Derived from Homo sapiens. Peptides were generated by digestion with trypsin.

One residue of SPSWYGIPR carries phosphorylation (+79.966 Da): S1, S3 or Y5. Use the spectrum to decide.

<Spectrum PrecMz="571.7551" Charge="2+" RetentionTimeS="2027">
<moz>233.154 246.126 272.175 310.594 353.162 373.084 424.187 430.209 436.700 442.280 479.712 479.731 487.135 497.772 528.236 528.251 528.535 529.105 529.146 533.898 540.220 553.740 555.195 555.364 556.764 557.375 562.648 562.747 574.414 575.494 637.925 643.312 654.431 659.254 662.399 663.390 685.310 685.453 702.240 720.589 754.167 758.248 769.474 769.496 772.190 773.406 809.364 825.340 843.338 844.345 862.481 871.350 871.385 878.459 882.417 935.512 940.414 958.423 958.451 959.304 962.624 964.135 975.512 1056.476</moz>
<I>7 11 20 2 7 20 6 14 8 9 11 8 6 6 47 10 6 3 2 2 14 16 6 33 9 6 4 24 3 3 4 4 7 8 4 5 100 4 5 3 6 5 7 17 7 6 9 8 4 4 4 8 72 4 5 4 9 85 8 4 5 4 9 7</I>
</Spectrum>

Y5 bears the modification, and the peptide is SPSWY[+79.9663]GIPR. Agreement with y5 at 685.310 and y6 at 871.385 is found for Y5 but not for S3. Judged by y5 at 685.310, y6 at 871.385 and y7 at 958.423, the fit is to Y5 and not to S1.

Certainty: 0.99
Fragment ions:
272.175: y2
442.280: y4
685.310: y5
871.385: y6
958.423: y7
479.712: y7^2+
528.236: y8^2+
758.248: b6
871.350: b7
940.414: y7-H2O
562.747: precursor-H2O^2+